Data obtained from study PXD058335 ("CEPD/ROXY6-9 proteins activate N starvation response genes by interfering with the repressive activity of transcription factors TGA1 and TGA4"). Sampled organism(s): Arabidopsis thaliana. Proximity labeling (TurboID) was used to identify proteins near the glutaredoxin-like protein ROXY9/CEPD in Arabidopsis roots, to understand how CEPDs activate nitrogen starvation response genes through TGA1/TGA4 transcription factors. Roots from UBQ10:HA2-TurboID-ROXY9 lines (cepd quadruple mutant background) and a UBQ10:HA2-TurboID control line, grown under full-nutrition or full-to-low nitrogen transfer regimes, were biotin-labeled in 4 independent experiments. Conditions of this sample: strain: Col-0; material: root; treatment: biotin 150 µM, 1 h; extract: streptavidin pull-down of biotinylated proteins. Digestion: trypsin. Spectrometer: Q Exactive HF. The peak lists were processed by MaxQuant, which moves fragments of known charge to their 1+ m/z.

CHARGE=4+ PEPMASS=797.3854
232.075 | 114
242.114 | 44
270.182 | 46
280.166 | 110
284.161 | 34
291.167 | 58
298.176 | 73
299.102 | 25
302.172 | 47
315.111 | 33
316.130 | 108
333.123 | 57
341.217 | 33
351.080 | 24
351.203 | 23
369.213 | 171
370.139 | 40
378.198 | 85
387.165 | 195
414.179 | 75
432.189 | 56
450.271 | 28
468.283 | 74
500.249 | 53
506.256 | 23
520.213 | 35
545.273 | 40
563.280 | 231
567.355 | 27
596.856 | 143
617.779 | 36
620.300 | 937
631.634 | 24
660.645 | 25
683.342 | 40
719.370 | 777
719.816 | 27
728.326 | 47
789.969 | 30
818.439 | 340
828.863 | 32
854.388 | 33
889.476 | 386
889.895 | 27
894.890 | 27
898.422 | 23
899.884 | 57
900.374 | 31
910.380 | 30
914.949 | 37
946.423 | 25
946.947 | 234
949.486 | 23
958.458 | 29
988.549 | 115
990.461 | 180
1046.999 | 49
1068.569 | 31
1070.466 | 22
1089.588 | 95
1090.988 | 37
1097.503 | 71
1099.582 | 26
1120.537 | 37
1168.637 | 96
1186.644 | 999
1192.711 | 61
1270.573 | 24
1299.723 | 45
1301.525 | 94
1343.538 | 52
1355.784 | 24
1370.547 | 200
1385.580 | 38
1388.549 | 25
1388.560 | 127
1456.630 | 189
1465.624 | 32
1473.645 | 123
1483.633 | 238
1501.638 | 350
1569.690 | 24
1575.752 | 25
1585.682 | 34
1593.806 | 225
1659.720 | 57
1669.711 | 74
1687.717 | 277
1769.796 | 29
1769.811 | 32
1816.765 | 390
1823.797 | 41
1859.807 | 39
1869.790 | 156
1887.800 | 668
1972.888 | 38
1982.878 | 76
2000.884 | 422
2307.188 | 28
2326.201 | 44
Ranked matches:
* AC[Carbamidomethyl]TVLGDHGGEGM[Oxidation]SLWEALPTVAVVGGQSSGK 99%
Modifications: carbamidomethylation on C2 and oxidation on M13
Precursor error: +0.1 ppm
From protein: Phragmoplastin DRP1C (DRP1C, Q8LF21)
Taxon: Arabidopsis thaliana
Residues whose order the peaks leave open: A1-C2, G6-H8, G9-M13, S30-K32
Explained peaks: 232.075 b2, 270.182 internal VLG, 280.166 internal PTV-H2O, 291.167 y3, 298.176 internal PTV, 315.111 b3-H2O, 316.130 internal WE, 333.123 b3, 369.213 internal PTVA, 378.198 y4, 387.165 internal WEA, 414.179 b4-H2O, 432.189 b4, 468.283 internal PTVAV, 500.249 internal LWEA, 506.256 y5, 545.273 b5, 563.280 y6, 567.355 internal PTVAVV, 620.300 y7, 719.370 y8, 818.439 y9, 854.388 b8, 889.476 y10, 899.884 b17-H2O++, 988.549 y11, 1089.588 y12, 1090.988 b21-H2O++, 1168.637 y13-H2O, 1186.644 y13, 1299.723 y14, 1301.525 b13, 1370.547 b14-H2O, 1388.560 b14, 1473.645 a15, 1483.633 b15-H2O, 1501.638 b15, 1659.720 a16, 1669.711 b16-H2O, 1687.717 b16, 1816.765 b17, 1823.797 b18-CH4SO, 1859.807 a18, 1869.790 b18-H2O, 1887.800 b18, 1972.888 a19, 1982.878 b19-H2O, 2000.884 b19